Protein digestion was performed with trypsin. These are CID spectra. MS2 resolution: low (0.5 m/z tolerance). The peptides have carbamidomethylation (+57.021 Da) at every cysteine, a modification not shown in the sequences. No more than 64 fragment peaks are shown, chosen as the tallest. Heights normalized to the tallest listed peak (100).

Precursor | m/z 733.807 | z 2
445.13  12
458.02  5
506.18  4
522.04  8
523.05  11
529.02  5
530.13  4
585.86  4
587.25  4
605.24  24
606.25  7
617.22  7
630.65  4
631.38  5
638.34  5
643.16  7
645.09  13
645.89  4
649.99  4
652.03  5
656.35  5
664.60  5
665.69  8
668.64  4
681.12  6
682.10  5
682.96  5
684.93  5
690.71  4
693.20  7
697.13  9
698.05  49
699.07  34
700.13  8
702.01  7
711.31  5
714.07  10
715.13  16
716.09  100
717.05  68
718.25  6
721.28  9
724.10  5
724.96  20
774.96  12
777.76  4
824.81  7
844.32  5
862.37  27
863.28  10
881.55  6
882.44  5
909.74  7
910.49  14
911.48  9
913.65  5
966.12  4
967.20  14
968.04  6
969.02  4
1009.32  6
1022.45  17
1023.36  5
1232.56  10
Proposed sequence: EQEAFEGACPISE
Assignment confidence: good
Also possible: nothing close
Chemical formula: C61H91N15O25S
Intensity explained: 16%
Measured neutral mass: 1465.599 Da
Order not shown by the fragments: E1-C9, P10-I11, S12-E13
Peak assignments: 445.13 -> y4; 605.24 -> y5 or b5; 724.96 -> p-H2O++; 862.37 -> y8 or b8; 1022.45 -> b9; 1023.36 -> b9 isotope; 1232.56 -> b11